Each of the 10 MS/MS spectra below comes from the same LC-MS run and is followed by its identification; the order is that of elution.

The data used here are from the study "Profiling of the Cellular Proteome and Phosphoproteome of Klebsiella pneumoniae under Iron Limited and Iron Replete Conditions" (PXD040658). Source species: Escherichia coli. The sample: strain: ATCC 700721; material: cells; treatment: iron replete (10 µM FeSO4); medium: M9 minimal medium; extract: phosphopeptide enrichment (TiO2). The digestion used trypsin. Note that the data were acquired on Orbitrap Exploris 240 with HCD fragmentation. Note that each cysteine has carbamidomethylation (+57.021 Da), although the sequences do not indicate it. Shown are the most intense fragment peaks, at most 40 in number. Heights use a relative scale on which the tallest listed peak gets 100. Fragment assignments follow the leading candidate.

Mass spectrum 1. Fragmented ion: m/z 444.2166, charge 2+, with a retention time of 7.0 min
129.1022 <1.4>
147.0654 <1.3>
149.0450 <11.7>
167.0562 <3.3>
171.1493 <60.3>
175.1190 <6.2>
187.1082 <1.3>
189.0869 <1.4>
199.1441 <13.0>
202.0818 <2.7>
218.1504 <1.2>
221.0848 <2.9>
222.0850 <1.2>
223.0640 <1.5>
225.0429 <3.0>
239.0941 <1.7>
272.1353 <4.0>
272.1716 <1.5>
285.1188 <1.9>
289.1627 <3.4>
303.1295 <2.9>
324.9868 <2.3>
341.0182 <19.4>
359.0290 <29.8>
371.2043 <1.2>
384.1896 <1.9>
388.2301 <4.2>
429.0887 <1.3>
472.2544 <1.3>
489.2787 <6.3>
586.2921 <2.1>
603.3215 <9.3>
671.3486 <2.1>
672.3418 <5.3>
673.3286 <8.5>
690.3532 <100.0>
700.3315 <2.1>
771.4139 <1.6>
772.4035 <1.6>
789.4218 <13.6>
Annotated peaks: 175.1190 = y1, 189.0869 = a2, 272.1716 = y2, 384.1896 = y3-NH3, 472.2544 = y4, 671.3486 = y7, 772.4035 = y8
Proposed peptide: DTGAAAEPR
Estimated confidence: 0.90
Monoisotopic mass: 886.4145 Da; Error: +4.7 ppm; Bond coverage: 5 of 8; Organism: Escherichia coli
Probably co-isolated: VVSNTVNR [z=2] - 199.1441 = b2, 289.1627 = y2, 388.2301 = y3, 489.2787 = y4, 603.3215 = y5, 690.3532 = y6, 789.4218 = y7

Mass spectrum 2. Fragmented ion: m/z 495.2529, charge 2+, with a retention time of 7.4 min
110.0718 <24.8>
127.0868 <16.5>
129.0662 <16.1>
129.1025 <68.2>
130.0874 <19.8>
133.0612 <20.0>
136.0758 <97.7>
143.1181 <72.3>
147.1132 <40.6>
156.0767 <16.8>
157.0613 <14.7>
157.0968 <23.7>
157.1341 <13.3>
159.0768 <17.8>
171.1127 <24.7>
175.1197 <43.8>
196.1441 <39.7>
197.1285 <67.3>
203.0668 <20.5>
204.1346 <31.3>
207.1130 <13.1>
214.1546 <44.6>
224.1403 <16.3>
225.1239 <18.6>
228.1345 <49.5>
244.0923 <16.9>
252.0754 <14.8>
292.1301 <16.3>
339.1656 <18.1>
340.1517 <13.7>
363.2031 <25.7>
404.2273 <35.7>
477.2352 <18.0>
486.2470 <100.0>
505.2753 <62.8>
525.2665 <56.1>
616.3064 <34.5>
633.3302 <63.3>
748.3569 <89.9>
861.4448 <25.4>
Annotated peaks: 175.1197 = y1, 214.1546 = a2, 224.1403 = b2-H2O, 225.1239 = b2-NH3, 339.1656 = b3-H2O, 340.1517 = b3-NH3, 404.2273 = y3, 486.2470 = prec-H2O(2+), 505.2753 = y4, 616.3064 = y5-NH3, 633.3302 = y5, 748.3569 = y6, 861.4448 = y7
Proposed peptide: QLDQTTQR
Estimated confidence: 0.99
Monoisotopic mass: 988.4938 Da; Error: -2.5 ppm; Bond coverage: 6 of 7; Organism: Escherichia coli

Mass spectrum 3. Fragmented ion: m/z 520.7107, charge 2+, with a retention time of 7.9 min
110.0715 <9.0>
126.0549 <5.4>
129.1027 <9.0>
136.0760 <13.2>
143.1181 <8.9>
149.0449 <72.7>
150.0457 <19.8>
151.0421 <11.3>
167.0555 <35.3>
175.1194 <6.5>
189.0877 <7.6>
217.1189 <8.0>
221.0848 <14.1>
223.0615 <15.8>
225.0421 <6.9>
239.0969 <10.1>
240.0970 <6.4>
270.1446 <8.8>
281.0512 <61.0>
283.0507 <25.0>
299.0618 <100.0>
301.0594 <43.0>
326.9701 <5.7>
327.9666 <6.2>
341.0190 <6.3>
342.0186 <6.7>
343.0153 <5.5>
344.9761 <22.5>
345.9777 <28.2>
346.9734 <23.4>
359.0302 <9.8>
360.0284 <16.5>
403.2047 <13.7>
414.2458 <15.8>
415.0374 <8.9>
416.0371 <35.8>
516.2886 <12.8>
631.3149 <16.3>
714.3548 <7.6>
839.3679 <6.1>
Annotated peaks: 175.1194 = y1, 403.2047 = y3, 516.2886 = y4, 631.3149 = y5, 714.3548 = y6-CH4SO
Proposed peptide: M[Oxidation]DM[Oxidation]DLNNR
Estimated confidence: 0.90
Monoisotopic mass: 1039.4063 Da; Error: +0.5 ppm; Bond coverage: 4 of 7; Organism: Escherichia coli

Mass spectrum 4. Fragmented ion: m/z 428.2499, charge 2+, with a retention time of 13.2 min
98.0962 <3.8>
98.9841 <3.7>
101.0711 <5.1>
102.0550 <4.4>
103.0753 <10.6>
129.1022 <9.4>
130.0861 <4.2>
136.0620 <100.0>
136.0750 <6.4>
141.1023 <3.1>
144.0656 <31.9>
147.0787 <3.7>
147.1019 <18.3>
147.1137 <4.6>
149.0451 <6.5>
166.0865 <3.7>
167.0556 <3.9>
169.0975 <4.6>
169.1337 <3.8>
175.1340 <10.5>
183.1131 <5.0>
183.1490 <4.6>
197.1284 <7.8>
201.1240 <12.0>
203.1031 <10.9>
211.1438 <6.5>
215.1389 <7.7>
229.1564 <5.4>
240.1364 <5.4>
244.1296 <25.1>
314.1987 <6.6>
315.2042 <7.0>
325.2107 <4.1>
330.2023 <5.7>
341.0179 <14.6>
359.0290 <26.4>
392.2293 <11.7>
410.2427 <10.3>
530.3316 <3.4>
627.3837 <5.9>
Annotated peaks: 101.0711 = Imm-Q, 102.0550 = a1, 129.1022 = y1-H2O, 130.0861 = y1-NH3, 147.1137 = y1, 201.1240 = a2, 314.1987 = y6(2+), 530.3316 = y5, 627.3837 = y6
Proposed peptide: EVPAAIQK
Estimated confidence: 0.90
Monoisotopic mass: 854.4862 Da; Error: -1.1 ppm; Bond coverage: 3 of 7; Organism: Escherichia coli

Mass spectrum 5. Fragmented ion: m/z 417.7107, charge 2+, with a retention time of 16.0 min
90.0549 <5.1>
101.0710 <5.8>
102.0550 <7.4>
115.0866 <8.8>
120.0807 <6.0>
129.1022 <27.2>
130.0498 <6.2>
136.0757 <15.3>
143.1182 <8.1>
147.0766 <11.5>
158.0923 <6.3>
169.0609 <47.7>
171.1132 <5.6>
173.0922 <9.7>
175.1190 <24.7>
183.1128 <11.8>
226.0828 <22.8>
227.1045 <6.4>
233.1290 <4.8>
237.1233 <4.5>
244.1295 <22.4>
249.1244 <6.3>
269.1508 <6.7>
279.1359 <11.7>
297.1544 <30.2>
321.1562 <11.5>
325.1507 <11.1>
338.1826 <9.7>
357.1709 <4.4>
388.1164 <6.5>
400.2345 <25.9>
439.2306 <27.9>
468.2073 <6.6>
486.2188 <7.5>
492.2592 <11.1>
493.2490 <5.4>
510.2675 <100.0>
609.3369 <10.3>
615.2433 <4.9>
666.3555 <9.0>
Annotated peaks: 143.1182 = a2, 158.0923 = y1-NH3, 171.1132 = b2, 175.1190 = y1
Proposed peptide: VAM[Oxidation]LNDR
Estimated confidence: 0.90
Monoisotopic mass: 833.4065 Da; Error: +0.4 ppm; Bond coverage: 2 of 6; Organism: Escherichia coli

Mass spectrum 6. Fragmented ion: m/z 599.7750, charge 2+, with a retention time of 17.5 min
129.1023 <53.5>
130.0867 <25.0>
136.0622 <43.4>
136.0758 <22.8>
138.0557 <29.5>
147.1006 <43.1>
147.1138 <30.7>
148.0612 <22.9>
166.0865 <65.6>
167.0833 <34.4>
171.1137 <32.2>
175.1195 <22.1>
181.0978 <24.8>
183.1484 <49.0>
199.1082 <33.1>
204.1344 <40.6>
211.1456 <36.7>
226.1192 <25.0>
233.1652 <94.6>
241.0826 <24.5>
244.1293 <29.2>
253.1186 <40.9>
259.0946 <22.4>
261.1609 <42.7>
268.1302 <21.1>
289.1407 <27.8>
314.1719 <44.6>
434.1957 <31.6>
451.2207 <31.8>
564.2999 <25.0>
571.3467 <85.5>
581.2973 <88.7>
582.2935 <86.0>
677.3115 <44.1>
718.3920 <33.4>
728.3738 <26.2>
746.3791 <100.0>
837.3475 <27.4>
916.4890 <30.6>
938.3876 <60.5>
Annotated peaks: 129.1023 = y1-H2O, 130.0867 = y1-NH3, 147.1138 = y1, 204.1344 = y2, 226.1192 = internal GSV-H2O, 233.1652 = a2, 244.1293 = internal GSV, 261.1609 = b2, 434.1957 = y4, 677.3115 = y7, 837.3475 = y8, 938.3876 = y9
Proposed peptide: FLTCGSVDDGK
Estimated confidence: 0.99
Monoisotopic mass: 1197.5336 Da; Error: +1.5 ppm; Bond coverage: 6 of 10; Organism: Escherichia coli

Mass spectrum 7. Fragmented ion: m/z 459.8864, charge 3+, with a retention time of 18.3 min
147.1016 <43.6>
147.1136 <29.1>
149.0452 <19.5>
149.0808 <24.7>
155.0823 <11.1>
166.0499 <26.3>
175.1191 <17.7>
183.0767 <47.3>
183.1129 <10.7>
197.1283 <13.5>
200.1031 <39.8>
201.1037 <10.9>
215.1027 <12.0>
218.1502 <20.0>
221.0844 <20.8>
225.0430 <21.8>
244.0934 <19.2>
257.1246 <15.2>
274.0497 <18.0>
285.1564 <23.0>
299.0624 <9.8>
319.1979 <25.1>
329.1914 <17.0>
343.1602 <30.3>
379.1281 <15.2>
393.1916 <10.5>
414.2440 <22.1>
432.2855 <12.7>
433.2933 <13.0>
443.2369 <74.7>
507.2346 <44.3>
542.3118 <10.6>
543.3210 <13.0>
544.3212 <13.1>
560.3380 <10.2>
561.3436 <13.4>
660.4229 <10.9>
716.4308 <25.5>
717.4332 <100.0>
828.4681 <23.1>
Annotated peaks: 175.1191 = y1, 215.1027 = b2, 329.1914 = y3-CH4SO, 343.1602 = b3, 393.1916 = y3, 443.2369 = y4-CH4SO, 507.2346 = y4
Proposed peptide: VDQLSNDVNAM[Oxidation]R
Estimated confidence: 0.90
Monoisotopic mass: 1376.6354 Da; Error: +1.4 ppm; Bond coverage: 5 of 11; Organism: Escherichia coli

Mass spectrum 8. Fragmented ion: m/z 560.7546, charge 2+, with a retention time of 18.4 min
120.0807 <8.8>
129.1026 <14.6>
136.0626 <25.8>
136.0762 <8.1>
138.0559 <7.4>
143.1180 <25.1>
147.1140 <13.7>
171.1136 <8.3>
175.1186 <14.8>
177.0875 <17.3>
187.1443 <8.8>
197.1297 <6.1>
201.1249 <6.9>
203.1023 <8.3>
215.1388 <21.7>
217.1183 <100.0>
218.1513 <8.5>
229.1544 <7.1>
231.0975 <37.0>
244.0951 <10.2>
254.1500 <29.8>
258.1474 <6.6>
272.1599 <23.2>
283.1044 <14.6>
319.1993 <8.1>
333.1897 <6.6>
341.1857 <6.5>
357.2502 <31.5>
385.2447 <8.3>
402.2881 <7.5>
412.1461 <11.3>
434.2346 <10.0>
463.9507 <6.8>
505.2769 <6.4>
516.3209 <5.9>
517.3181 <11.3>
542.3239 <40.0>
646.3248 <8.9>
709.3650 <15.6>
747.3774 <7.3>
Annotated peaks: 120.0807 = Imm-F, 175.1186 = y1, 283.1044 = b3, 333.1897 = y3, 412.1461 = b4, 434.2346 = y4, 505.2769 = y5, 709.3650 = y7
Proposed peptide: [Gln->pyro-Glu]-QGNEFGATTGR
Estimated confidence: 0.90
Monoisotopic mass: 1119.4945 Da; Error: +0.1 ppm; Bond coverage: 6 of 10; Organism: Escherichia coli

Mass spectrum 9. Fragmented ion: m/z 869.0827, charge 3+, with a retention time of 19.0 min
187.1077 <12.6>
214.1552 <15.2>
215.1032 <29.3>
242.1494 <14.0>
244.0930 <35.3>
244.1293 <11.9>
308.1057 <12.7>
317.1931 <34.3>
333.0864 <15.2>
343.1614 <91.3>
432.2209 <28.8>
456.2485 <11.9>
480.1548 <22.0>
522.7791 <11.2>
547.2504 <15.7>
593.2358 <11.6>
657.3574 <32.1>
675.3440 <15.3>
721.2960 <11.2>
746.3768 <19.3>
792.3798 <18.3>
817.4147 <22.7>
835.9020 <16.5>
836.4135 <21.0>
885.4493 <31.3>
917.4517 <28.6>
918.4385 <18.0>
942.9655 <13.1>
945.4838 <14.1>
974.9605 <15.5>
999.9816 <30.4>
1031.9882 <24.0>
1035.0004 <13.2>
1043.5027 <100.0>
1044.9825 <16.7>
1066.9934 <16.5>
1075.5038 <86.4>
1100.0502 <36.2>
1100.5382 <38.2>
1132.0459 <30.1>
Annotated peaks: 187.1077 = a2, 214.1552 = internal QL-CO, 215.1032 = b2, 242.1494 = internal QL, 244.0930 = internal DQ, 244.1293 = internal KD, 317.1931 = y3, 343.1614 = b3, 432.2209 = y4, 456.2485 = b4, 522.7791 = y10(2+), 547.2504 = y5, 675.3440 = y6, 746.3768 = y7, 817.4147 = y8, 885.4493 = y17-CH4SO(2+), 917.4517 = y17(2+), 942.9655 = y18-CH4SO(2+), 945.4838 = y9, 974.9605 = y18(2+), 999.9816 = y19-CH4SO(2+), 1031.9882 = y19(2+), 1043.5027 = y20-CH4SO(2+), 1066.9934 = y20-NH3(2+), 1075.5038 = y20(2+), 1100.0502 = y21-CH4SO(2+), 1132.0459 = y21(2+)
Proposed peptide: VDQLSNDVNAM[Oxidation]RSDVQAAKDDAAR
Estimated confidence: 0.99
Monoisotopic mass: 2604.2198 Da; Error: +2.5 ppm; Bond coverage: 14 of 23; Organism: Escherichia coli

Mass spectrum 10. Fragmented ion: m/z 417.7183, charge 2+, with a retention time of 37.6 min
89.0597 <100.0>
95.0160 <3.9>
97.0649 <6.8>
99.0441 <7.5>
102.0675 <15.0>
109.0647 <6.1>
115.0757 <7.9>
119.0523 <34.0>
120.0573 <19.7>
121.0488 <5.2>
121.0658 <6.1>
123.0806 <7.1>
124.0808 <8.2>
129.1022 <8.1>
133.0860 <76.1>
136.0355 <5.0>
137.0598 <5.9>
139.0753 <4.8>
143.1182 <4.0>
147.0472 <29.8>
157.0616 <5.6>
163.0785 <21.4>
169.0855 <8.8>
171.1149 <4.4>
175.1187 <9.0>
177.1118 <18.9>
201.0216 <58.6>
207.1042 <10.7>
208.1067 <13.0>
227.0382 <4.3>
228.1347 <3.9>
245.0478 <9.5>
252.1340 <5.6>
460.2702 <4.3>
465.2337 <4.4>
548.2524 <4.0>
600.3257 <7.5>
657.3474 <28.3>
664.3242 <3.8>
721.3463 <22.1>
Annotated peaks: 143.1182 = a2, 171.1149 = b2, 175.1187 = y1, 228.1347 = b3, 460.2702 = y3, 600.3257 = y5-CH4SO, 657.3474 = y6-CH4SO, 664.3242 = y5, 721.3463 = y6
Proposed peptide: LGGM[Oxidation]VWR
Estimated confidence: 0.90
Monoisotopic mass: 833.4218 Da; Error: +0.3 ppm; Bond coverage: 5 of 6; Organism: Escherichia coli